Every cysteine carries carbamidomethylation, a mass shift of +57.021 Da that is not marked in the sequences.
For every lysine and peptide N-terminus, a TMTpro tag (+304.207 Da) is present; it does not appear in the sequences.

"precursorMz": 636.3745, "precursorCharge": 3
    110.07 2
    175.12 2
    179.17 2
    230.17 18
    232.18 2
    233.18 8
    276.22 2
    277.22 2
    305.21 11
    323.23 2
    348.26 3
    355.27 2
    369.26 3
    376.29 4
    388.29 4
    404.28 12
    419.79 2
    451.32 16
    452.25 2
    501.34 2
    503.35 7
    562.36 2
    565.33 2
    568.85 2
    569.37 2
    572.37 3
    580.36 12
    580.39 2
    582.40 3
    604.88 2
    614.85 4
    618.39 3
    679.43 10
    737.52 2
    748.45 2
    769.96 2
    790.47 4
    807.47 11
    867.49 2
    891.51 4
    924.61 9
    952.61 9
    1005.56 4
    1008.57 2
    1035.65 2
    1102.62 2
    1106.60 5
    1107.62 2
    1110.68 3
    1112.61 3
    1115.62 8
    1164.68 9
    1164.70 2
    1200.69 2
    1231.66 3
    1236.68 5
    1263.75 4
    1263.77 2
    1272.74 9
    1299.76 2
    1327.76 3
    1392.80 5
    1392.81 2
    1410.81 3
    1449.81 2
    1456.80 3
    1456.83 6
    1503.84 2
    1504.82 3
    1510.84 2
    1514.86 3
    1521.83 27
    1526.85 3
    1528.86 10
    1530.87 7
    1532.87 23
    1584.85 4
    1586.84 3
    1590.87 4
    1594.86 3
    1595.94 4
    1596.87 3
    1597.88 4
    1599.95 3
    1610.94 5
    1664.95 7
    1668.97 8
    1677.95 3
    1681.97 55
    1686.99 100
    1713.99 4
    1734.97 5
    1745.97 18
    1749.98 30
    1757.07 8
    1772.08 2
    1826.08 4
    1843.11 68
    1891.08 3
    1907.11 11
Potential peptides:
- KTNM(ox)EVEK	0.90
Mods: oxidation on M4 | Molecular formula: C64[13C]21H146N14[15N]6O25S | Calculated mass: 1906.1015 Da | Mass error: +0.1 ppm | Cleavages seen: 6 of 7 | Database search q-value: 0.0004 | Organism: Python bivittatus | Order taken from the database: M4-E5
Explained peaks:
ion	m/z
intact tag	305.21
b1^2	369.26
b2^2	419.79
y1	451.32
y2-18	562.36
y2	580.36
b5^2	614.85
y3	679.43
b1	737.52
y4-18	790.47
y5-64	891.51
a3	924.61
b3	952.61
y6-64	1005.56
b4-64	1035.65
y7-64	1106.60
b5-64	1164.68
b6-64	1263.75
a6	1299.76
b6	1327.76
b7-64	1392.80
b7	1456.80
precursor	1907.11

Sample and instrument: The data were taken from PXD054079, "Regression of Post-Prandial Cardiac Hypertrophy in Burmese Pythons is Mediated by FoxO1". Species of origin: Python bivittatus. Sample conditions: material: heart ventricle tissue; mixed: pooled feeding timepoints (TMT multiplex). Digest: trypsin. The experiment used Q Exactive HF-X as its mass spectrometer. Note that fragments of known charge are reported as if singly charged.